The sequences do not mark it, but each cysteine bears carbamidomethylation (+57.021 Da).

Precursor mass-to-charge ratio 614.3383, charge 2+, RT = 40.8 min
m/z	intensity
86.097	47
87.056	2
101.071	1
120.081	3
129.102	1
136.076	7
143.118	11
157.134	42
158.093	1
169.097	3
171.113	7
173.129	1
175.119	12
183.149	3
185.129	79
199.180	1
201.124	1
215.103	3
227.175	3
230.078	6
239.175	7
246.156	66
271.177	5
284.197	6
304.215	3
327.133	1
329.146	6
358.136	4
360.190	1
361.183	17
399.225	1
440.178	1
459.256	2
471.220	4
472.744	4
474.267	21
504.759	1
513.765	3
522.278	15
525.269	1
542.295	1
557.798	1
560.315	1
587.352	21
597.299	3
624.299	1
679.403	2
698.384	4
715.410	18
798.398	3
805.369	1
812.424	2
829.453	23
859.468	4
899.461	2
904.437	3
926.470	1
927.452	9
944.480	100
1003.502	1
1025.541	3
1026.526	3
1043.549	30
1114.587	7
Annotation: 86.097 imm. L/I; 87.056 imm. N; 101.071 imm. Q; 143.118 AV-CO internal; 157.134 a2; 158.093 y1-NH3; 171.113 AV internal; 175.119 y1; 185.129 b2; 199.180 LL-CO internal; 215.103 VN[Deamidated] internal; 227.175 LL internal; 230.078 N[Deamidated]N internal; 246.156 y2; 284.197 b3; 329.146 VN[Deamidated]N internal; 358.136 N[Deamidated]NQ internal; 361.183 y3; 399.225 b4; 471.220 N[Deamidated]NQL internal; 472.744 y8^2; 474.267 y4; 513.765 y9-NH3^2; 522.278 y9^2; 557.798 y10^2; 587.352 y5; 624.299 b6-NH3; 698.384 y6-NH3; 715.410 y6; 812.424 y7-NH3; 829.453 y7; 926.470 y8-H2O; 927.452 y8-NH3; 944.480 y8; 1025.541 y9-H2O; 1026.526 y9-NH3; 1043.549 y9; 1114.587 y10
Matches:
- LAVN[Deamidated]NQLLDAR - 99%
Modified residues: deamidation on N4
Calculated mass: 1226.6619 Da
Mass error: +0.1 ppm
Intensity explained: 90%
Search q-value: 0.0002
Taxon: Synechocystis sp.
Measured neutral mass: 1226.662 Da
Residues the ladder does not order: none

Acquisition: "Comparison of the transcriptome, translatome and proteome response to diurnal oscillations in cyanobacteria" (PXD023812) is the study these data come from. The sample was taken from Synechocystis sp. PCC 6803 substr. GT-I. Recorded for this sample: strain: PCC 6803 substrain GT-I; material: cells; medium: BG-11; setting: turbidostat photobioreactor, artificial day-night light regime, 7% CO2. The digestion used trypsin. Peptides were fragmented with HCD and the spectra were recorded on Q Exactive HF.